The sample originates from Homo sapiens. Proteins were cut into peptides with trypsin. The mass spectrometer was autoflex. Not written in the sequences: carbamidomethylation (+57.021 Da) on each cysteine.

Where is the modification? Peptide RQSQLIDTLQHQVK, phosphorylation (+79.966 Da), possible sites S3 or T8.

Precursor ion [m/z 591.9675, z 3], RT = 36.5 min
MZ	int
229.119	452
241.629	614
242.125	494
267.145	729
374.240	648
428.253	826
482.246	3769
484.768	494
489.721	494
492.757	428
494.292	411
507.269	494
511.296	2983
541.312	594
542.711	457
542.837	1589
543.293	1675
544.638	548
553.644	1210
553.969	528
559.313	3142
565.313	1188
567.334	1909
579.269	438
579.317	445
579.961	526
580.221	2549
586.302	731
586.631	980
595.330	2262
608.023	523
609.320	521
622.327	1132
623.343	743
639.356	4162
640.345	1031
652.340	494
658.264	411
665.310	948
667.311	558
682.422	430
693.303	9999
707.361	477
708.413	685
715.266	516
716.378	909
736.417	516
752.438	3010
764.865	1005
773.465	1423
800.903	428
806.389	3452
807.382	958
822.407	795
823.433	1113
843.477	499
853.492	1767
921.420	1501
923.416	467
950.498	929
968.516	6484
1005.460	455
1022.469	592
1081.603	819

It is S3, and not T8, that fits b5 at 693.303, b6 at 806.389 and y8 at 968.516. Site = S3; peptide = RQS(+79.97)QLIDTLQHQVK.

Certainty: very strong
Labelled peaks: 229.119 internal ID, 241.629 b4-98^2, 374.240 y3, 482.246 b4-98, 484.768 y8^2, 507.269 internal LQHQ, 511.296 y4, 541.312 y9^2, 559.313 p-98^3, 580.221 b4, 586.302 p-17^3, 595.330 b5-98, 622.327 y5-17, 639.356 y5, 665.310 a5, 693.303 b5, 708.413 b6-98, 752.438 y6, 764.865 b12^2, 800.903 y13-17^2, 806.389 b6, 823.433 b7-98, 853.492 y7, 921.420 b7, 950.498 y8-18, 968.516 y8, 1022.469 b8, 1081.603 y9